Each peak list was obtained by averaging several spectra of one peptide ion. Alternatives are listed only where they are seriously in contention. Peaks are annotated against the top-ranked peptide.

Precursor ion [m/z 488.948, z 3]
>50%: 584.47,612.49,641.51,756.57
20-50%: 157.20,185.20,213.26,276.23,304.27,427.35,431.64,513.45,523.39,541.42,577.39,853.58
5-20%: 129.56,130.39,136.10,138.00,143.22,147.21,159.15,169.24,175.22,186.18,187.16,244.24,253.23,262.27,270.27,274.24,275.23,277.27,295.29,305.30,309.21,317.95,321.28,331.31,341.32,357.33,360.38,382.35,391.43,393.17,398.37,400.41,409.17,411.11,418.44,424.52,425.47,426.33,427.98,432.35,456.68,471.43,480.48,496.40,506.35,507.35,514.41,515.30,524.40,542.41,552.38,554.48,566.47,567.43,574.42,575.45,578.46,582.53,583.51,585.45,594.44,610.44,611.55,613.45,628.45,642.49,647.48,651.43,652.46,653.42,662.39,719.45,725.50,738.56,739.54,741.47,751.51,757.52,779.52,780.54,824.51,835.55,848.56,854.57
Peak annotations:
147.21 y1
244.24 y2
253.23 b2-NH3 or y7+++
270.27 b2
321.28 y6++
357.33 b3
382.35 y3-H2O
400.41 y3
427.35 y8++
496.40 y4-NH3
506.35 y10++
513.45 y4
514.41 y4 isotope
523.39 b5-H2O
541.42 b5
542.41 b5 isotope
566.47 y5-H2O
567.43 y5-NH3
584.47 y5
585.45 y5 isotope
594.44 b6-H2O
612.49 b6
613.45 b6 isotope
641.51 y6
642.49 y6 isotope
756.57 y7
757.52 y7 isotope
824.51 b8
853.58 y8
854.57 y8 isotope
Shortlist: {"RISPSAPDGALRPK": 0.99}
PTMs: none
Intensity explained: 52%
Cleavages seen: 12 of 13

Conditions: This sample is of Zea mays origin. Peptides were fragmented with HCD. Fragment m/z values are accurate only to about 0.5.